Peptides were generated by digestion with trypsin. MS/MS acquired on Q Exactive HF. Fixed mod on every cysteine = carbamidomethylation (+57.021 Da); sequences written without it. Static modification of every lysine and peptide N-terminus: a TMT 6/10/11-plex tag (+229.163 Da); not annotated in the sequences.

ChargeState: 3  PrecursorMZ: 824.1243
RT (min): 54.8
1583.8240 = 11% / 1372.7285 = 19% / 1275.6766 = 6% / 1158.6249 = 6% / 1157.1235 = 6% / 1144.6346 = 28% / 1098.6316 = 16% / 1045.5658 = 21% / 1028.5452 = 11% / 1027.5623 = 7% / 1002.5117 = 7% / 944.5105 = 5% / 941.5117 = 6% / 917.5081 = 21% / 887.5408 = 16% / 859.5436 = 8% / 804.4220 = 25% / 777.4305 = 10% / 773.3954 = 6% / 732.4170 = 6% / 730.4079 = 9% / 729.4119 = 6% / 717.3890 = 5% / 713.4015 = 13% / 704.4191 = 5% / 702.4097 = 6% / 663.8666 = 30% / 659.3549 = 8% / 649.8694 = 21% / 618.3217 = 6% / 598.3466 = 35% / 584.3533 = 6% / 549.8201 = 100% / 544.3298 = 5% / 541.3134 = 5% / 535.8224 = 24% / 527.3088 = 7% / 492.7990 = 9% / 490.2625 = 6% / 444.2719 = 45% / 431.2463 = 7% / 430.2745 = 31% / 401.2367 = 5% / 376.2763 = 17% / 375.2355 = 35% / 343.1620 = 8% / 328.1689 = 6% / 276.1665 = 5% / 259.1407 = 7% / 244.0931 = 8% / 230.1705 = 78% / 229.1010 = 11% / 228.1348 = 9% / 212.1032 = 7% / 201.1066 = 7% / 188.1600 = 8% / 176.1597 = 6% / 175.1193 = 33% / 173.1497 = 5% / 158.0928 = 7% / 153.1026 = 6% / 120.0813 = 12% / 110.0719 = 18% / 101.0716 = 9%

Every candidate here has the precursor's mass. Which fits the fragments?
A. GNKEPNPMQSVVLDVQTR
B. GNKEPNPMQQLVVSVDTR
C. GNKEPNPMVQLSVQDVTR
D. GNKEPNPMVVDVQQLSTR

Candidate C, GNKEPNPMVQLSVQDVTR. For the b and y ions, the match counts are 15 for A, 15 for B, 23 for C and 16 for D.

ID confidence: 99%
Peak assignments: 549.8201 b6++ | 230.1705 tag ion | 444.2719 b4++ | 375.2355 y3+ | 598.3466 b7++ | 175.1193 y1+ | 663.8666 b8++ | 1144.6346 y10+ | 804.4220 y7+ | 917.5081 y8+ | 1045.5658 y9+ | 1372.7285 y12+ | 887.5408 b4+ | 1098.6316 b6+ | 713.4015 b9++ | 1583.8240 y14+ | 229.1010 internal PM | 1028.5452 y9-NH3+ | 777.4305 b10++ | 101.0716 immonium Q | 228.1348 internal VQ | 492.7990 b5++ | 244.0931 internal QD | 859.5436 a4+ | 343.1620 internal VQD | 212.1032 internal PN | 259.1407 y2-NH3+ | 158.0928 y1-NH3+ | 201.1066 internal PM-CO | 1027.5623 y9-H2O+ | 618.3217 y5+ | 490.2625 y4+ | 1275.6766 y11+ | 328.1689 internal PMV | 717.3890 y6+ | 276.1665 y2+ | 401.2367 b2+